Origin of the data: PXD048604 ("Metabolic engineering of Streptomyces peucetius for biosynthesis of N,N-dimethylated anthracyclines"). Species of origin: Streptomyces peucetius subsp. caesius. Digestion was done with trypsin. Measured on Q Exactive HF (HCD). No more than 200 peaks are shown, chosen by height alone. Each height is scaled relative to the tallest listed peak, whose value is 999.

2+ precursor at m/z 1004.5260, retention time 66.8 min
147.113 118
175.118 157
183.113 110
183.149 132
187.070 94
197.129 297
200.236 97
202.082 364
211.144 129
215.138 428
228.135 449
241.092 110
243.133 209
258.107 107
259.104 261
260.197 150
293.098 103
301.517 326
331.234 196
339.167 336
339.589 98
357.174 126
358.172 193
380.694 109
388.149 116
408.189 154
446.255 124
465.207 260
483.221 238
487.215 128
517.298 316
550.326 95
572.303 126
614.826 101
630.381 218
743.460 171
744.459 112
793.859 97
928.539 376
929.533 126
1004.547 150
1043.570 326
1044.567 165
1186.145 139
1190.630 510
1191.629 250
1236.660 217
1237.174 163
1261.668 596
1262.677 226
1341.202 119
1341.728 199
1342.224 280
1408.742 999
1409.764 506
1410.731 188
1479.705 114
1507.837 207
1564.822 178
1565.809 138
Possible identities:
- EINSGVFAFDGQLLADALK | 0.99
Modifications: none | Chemical formula: C91H142N22O29 | Calculated mass: 2007.0313 Da | Intensity explained: 62%
Fragment matches: 147.113 y1; 187.070 internal-AD; 202.082 internal-NS; 215.138 a2; 228.135 internal-IN; 241.092 internal-NSG-H2O; 243.133 b2; 258.107 internal-ADA; 259.104 internal-NSG; 260.197 y2; 331.234 y3; 339.167 b3-H2O; 357.174 b3; 358.172 internal-NSGV; 446.255 y4; 483.221 b5-H2O; 517.298 y5; 630.381 y6; 743.460 y7; 744.459 y7 13C; 928.539 y9; 1043.570 y10; 1044.567 y10 13C; 1190.630 y11; 1191.629 y11 13C; 1261.668 y12; 1262.677 y12 13C; 1408.742 y13; 1507.837 y14; 1564.822 y15